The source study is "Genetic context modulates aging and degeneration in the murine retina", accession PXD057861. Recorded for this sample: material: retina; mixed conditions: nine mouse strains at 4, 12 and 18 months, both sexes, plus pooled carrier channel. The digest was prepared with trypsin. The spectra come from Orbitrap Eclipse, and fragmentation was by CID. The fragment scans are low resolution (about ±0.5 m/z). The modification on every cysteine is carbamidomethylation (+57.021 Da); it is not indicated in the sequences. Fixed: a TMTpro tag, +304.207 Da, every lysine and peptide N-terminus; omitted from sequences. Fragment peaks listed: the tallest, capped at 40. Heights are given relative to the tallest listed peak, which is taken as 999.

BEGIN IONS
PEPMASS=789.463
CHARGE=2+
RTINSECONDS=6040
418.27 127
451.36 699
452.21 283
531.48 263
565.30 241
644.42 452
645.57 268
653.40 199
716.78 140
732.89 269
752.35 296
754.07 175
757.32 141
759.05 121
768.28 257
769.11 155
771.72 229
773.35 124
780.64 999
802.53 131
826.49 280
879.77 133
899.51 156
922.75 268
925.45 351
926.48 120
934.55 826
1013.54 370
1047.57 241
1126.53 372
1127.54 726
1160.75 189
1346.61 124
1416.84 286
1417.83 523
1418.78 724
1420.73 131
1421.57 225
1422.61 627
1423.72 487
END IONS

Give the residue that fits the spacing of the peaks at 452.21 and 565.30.
Between the peaks lies a gap of 113.09, matching leucine or isoleucine (L/I), for which the residue mass is 113.08.

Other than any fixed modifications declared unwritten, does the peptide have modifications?
Modifications to report: none.

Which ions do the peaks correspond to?
451.36 → y1 +K
653.40 → y3 +SD
752.35 → y4 +V
899.51 → y5 +F
1013.54 → y6 +N
1126.53 → y7 +I
452.21 → b1 +F
565.30 → b2 +I
826.49 → b4 +NF
925.45 → b5 +V
1127.54 → b7 +SD
780.64 → precursor-H2O²⁺
926.48 → b5 iso1

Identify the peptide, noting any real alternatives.
FINFVSDK [0.99]

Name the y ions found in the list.
y1, y3, y4, y5, y6 and y7.

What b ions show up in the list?
b1, b2, b4, b5 and b7.

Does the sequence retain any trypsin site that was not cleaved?
No missed cleavages.